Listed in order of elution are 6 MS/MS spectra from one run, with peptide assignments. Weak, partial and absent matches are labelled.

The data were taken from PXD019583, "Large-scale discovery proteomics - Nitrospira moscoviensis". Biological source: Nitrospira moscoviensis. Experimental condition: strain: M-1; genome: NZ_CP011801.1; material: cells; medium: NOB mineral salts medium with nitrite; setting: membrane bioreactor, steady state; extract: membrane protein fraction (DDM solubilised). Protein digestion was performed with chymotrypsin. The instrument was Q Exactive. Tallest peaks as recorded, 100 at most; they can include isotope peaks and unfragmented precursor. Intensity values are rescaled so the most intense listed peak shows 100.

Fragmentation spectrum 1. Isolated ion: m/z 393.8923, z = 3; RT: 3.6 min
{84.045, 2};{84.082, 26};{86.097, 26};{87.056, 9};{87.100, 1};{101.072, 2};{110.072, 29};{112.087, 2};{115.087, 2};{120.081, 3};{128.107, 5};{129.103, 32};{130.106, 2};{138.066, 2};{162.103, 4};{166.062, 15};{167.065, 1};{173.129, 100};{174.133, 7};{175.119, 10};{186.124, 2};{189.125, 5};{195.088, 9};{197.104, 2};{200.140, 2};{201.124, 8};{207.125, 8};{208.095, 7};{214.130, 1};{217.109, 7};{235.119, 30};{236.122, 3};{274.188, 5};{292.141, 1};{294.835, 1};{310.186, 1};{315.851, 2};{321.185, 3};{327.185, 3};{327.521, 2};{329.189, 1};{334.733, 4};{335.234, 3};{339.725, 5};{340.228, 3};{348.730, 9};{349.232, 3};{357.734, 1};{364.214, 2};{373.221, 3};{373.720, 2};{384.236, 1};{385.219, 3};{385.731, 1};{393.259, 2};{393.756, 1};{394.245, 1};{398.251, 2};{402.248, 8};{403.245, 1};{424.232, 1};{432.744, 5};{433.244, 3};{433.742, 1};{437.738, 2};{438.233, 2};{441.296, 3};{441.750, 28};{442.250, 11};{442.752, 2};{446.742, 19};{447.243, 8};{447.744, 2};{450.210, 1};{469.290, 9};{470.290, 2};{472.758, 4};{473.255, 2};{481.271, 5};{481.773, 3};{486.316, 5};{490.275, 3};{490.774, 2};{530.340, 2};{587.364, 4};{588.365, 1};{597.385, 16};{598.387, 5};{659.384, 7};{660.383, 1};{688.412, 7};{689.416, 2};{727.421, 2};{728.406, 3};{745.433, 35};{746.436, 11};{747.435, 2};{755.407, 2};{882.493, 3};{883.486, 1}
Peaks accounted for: none made
ID: no confident match

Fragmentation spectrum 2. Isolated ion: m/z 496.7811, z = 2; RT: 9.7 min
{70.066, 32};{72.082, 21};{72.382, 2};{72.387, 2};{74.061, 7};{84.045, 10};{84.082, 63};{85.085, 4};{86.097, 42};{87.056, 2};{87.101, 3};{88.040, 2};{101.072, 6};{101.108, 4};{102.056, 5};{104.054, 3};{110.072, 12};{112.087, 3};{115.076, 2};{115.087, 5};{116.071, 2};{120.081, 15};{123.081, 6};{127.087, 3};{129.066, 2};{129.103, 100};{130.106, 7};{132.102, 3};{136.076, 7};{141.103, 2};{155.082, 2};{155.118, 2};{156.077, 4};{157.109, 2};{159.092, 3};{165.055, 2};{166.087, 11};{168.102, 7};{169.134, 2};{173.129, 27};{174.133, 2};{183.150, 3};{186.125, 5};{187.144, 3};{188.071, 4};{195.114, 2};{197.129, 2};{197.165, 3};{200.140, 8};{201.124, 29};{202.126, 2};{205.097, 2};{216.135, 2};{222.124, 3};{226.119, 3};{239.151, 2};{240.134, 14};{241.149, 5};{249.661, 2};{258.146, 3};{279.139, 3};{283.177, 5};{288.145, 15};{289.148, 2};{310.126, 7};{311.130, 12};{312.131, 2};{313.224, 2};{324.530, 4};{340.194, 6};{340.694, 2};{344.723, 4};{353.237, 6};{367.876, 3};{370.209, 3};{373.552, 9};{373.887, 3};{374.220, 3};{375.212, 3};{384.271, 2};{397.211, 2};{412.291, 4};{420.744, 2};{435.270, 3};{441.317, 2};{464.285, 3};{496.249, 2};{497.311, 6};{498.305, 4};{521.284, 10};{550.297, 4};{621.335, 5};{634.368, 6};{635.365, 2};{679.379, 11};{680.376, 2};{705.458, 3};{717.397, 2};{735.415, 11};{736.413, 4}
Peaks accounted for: y(1) = 166.087, y(4) = 521.284, y(5) = 634.368, y(6) = 735.415, b(2) = 258.146, b(2)-H2O = 240.134, a(1) = 102.056, imm T = 74.061, imm E-H2O = 84.045, imm K-NH3 = 84.082, imm L/I = 86.097, imm Q = 101.072, imm K = 101.108, imm R-NH3 = 112.087, imm F = 120.081, imm K-NH3 isotope = 85.085, imm L/I isotope = 87.101, y(6) isotope = 736.413
ID: EKTIARQF - 75%

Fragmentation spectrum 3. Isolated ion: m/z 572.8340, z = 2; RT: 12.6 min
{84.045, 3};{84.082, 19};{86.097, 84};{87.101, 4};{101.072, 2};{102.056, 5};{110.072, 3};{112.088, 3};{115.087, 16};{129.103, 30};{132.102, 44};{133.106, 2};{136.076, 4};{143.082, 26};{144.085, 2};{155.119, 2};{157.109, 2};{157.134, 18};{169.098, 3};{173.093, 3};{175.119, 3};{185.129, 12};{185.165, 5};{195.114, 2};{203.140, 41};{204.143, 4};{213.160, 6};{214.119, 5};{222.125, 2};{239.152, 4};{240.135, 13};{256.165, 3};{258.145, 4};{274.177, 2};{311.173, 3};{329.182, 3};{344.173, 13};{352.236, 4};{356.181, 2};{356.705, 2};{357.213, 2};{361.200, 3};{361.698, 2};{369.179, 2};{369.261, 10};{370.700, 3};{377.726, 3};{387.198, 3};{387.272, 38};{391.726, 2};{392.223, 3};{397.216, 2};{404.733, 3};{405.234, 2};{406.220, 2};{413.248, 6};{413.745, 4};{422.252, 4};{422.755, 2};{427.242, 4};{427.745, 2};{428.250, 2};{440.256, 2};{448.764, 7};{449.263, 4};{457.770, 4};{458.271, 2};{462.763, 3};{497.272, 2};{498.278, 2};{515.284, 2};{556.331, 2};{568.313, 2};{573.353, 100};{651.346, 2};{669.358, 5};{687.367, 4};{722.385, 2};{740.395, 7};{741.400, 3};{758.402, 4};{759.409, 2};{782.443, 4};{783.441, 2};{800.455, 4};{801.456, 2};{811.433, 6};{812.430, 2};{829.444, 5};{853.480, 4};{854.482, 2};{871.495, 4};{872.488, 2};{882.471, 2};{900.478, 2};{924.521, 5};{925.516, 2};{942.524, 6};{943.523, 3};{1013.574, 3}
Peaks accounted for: y(1) = 132.102, y(2) = 203.140, y(3) = 274.177, b(2) = 258.145, b(4) = 515.284, b(6) = 687.367, b(7) = 800.455, b(8) = 871.495, b(9) = 942.524, b(10) = 1013.574, y(2)-H2O = 185.129, y(3)-H2O = 256.165, b(2)-H2O = 240.135, b(3)-H2O = 369.179, b(4)-H2O = 497.272, b(6)-H2O = 669.358, b(7)-H2O = 782.443, b(7)-H2O++ = 391.726, b(8)-H2O = 853.480, b(8)-H2O++ = 427.242, b(9)-H2O = 924.521, b(9)-H2O++ = 462.763, a(1) = 102.056, int AA-CO = 115.087, int AA = 143.082, int TA = 173.093, int AAA = 214.119, int TAIA = 357.213, imm E-H2O = 84.045, imm K-NH3 = 84.082, imm L/I = 86.097, imm L/I isotope = 87.101, y(1) isotope = 133.106, int AA isotope = 144.085, y(2) isotope = 204.143, b(8)-H2O++ isotope = 427.745, b(8)-H2O++ 2nd isotope = 428.250, b(7)-H2O isotope = 783.441, b(7) isotope = 801.456, b(8)-H2O isotope = 854.482, b(9) isotope = 943.523
ID: EKEKTAIAAAL - 99%

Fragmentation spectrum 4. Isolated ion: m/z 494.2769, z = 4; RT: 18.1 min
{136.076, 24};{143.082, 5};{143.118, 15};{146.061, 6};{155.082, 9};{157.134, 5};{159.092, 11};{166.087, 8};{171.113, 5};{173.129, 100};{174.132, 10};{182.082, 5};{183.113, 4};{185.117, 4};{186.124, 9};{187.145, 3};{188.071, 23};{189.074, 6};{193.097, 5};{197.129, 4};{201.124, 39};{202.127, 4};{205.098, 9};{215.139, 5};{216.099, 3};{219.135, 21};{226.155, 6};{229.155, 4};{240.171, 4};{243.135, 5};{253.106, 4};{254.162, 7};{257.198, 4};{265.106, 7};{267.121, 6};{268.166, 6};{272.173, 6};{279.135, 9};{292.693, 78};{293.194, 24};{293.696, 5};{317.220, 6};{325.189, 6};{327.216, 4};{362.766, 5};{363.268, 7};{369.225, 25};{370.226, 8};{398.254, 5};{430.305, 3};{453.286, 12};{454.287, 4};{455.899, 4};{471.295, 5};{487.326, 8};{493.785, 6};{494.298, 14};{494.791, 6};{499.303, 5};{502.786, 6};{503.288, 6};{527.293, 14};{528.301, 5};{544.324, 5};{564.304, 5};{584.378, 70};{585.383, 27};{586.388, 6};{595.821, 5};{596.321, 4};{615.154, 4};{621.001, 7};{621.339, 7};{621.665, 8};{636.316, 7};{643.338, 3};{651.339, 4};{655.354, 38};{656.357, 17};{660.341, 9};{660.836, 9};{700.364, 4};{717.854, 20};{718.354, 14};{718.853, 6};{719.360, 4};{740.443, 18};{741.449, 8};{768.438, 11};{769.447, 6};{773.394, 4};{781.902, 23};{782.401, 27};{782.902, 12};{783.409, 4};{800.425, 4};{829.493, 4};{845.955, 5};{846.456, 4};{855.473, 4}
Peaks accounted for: y(1) = 182.082, y(2) = 279.135, y(5) = 636.316, y(8)++ = 502.786, y(10)++ = 595.821, y(11)++ = 660.341, y(12)++ = 717.854, y(13)++ = 781.902, y(14)++ = 845.955, y(14)+++ = 564.304, y(16)+++ = 621.001, b(2) = 171.113, y(11)-H2O++ = 651.339, y(13)-NH3++ = 773.394, a(2) = 143.118, imm Y = 136.076, y(8)++ isotope = 503.288, y(10)++ isotope = 596.321, y(16)+++ isotope = 621.339, y(11)++ isotope = 660.836, y(12)++ isotope = 718.354, y(12)++ 2nd isotope = 718.853, y(12)++ 3rd isotope = 719.360, y(13)++ isotope = 782.401, y(13)++ 2nd isotope = 782.902, y(13)++ 3rd isotope = 783.409, y(14)++ isotope = 846.456
ID: LGLKKDEADRIVSNRPY - 99%

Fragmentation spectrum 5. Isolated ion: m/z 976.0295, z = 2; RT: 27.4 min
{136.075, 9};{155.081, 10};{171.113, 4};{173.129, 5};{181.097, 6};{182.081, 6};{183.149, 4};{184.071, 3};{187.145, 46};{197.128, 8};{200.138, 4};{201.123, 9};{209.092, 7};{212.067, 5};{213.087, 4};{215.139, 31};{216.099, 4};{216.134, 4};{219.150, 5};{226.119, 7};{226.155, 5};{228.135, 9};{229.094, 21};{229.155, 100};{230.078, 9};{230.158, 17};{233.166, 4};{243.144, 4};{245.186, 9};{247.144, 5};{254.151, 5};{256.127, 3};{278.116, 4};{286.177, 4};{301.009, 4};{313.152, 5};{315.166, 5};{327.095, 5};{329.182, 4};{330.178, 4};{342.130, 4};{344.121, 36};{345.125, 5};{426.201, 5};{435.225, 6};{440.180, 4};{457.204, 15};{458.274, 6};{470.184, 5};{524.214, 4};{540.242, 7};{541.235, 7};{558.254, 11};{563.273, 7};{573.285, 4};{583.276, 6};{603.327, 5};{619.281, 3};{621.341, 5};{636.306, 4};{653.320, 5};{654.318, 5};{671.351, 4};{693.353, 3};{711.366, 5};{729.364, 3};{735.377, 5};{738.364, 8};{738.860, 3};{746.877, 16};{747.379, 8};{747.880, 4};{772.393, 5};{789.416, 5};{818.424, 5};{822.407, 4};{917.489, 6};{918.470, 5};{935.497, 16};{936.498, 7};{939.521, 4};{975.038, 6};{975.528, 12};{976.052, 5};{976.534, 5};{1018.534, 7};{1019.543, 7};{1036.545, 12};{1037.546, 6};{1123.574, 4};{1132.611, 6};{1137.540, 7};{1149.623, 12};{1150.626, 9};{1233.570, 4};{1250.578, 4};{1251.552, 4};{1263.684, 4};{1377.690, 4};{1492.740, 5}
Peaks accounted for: y(2) = 245.186, b(2) = 243.144, b(3) = 330.178, b(4) = 458.274, b(5) = 621.341, b(6) = 735.377, b(7) = 822.407, b(8) = 935.497, b(9) = 1036.545, b(10) = 1149.623, b(11) = 1263.684, b(12) = 1377.690, b(13) = 1492.740, b(13)++ = 746.877, y(6)-NH3 = 671.351, b(2)-NH3 = 226.119, b(3)-NH3 = 313.152, b(5)-H2O = 603.327, b(8)-H2O = 917.489, b(8)-NH3 = 918.470, b(9)-H2O = 1018.534, b(10)-NH3 = 1132.611, b(13)-NH3++ = 738.364, int NSL = 315.166, int TIN = 329.182, int NND = 344.121, int INND = 457.204, imm Y = 136.075, int NND isotope = 345.125, b(13)-NH3++ isotope = 738.860, b(13)++ isotope = 747.379, b(13)++ 2nd isotope = 747.880, b(8) isotope = 936.498, b(9)-H2O isotope = 1019.543, b(9) isotope = 1037.546, b(10) isotope = 1150.626
ID: KNSKYNSLTINNDITLL - 99%

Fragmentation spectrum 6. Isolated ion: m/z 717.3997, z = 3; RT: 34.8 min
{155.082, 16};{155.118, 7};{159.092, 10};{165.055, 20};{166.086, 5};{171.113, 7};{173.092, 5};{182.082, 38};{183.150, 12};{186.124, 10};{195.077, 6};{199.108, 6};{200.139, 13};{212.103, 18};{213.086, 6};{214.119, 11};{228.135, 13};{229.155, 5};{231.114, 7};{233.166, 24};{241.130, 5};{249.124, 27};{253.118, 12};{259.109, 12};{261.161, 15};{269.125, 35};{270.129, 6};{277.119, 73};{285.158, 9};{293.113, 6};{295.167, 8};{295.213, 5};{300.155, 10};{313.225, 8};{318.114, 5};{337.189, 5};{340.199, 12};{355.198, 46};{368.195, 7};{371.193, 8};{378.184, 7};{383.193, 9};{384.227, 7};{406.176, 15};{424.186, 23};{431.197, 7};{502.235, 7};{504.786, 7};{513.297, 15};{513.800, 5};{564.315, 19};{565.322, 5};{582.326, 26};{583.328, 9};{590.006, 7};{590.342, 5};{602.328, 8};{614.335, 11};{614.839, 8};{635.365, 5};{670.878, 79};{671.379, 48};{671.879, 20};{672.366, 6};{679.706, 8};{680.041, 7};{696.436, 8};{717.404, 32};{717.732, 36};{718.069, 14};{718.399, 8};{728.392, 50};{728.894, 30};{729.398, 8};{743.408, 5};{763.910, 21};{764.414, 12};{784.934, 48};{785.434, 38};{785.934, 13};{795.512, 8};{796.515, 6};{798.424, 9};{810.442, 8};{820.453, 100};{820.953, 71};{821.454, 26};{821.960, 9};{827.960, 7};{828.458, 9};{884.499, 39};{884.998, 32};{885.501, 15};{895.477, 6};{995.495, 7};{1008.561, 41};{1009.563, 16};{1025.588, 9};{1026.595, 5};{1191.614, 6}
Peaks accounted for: y(5) = 602.328, y(9) = 1025.588, y(9)++ = 513.297, y(11)++ = 635.365, y(12)++ = 670.878, y(13)++ = 728.392, y(14)++ = 784.934, y(15)++ = 820.453, y(16)++ = 884.499, b(2) = 213.086, b(4) = 383.193, b(6) = 582.326, b(8) = 810.442, y(7)-NH3 = 798.424, y(9)-NH3 = 1008.561, y(9)-NH3++ = 504.786, b(2)-H2O = 195.077, b(6)-H2O = 564.315, b(10)-NH3 = 995.495, a(4) = 355.198, int AID = 300.155, int IKA = 313.225, int DAM = 318.114, int AIDA = 371.193, int IDAM = 431.197, y(9)++ isotope = 513.800, b(6)-H2O isotope = 565.322, b(6) isotope = 583.328, y(12)++ isotope = 671.379, y(12)++ 2nd isotope = 671.879, y(13)++ isotope = 728.894, y(13)++ 2nd isotope = 729.398, y(14)++ isotope = 785.434, y(14)++ 2nd isotope = 785.934, y(15)++ isotope = 820.953, y(15)++ 2nd isotope = 821.454, y(15)++ 3rd isotope = 821.960, y(16)++ isotope = 884.998, y(16)++ 2nd isotope = 885.501, y(9)-NH3 isotope = 1009.563, y(9) isotope = 1026.595
ID: [Gln->pyro-Glu]-QTGIKAIDAMIPIGRGQREL - 99%